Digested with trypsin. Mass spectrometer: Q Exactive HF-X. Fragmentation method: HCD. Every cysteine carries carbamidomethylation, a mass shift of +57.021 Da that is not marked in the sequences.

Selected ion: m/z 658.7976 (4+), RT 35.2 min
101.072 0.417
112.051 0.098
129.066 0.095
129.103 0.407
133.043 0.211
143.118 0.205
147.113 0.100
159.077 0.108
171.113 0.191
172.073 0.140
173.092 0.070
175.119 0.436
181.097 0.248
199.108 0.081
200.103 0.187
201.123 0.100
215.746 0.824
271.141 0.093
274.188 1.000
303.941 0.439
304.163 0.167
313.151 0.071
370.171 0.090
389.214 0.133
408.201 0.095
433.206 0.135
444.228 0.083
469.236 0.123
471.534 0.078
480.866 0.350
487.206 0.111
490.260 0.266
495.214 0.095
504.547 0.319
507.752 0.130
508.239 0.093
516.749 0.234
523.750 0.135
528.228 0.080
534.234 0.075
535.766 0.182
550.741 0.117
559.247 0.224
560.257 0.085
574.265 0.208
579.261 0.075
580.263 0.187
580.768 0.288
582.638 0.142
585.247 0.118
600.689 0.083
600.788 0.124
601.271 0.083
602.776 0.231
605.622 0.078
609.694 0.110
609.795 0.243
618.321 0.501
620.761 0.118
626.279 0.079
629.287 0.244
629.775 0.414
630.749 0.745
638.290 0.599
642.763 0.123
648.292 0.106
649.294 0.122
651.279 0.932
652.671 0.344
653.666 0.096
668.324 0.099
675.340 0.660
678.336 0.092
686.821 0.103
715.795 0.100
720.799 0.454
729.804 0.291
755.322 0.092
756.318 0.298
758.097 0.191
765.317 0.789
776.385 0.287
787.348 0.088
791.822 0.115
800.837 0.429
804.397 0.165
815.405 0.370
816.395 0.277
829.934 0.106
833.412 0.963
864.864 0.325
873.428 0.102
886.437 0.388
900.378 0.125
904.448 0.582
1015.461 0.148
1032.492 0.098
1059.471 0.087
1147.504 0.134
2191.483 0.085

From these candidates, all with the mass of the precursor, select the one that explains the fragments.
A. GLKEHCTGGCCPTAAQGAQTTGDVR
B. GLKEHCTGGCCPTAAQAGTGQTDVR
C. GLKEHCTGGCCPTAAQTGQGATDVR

Option: B; peptide: GLKEHCTGGCCPTAAQAGTGQTDVR.

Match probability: 99%
Peak labels:
175.119 → y1
274.188 → y2
389.214 → y3
490.260 → y4
618.321 → y5
675.340 → y6
776.385 → y7
833.412 → y8
904.448 → y9
1032.492 → y10
516.749 → y10++
171.113 → b2
550.741 → b10++
630.749 → b11++
729.804 → b13++
765.317 → b14++
800.837 → b15++
534.234 → b15+++
864.864 → b16++
900.378 → b17++
815.405 → y8-H2O
816.395 → y8-NH3
408.201 → y8-H2O++
886.437 → y9-H2O
507.752 → y10-H2O++
508.239 → y10-NH3++
678.336 → y14-NH3++
433.206 → b8-H2O++
720.799 → b13-H2O++
756.318 → b14-H2O++
791.822 → b15-H2O++
143.118 → a2
129.066 → internal AG
159.077 → internal TG
173.092 → internal TA
181.097 → internal PT-H2O
199.108 → internal PT
200.103 → internal AQ
271.141 → internal AAQ
101.072 → imm Q
133.043 → imm C(cam)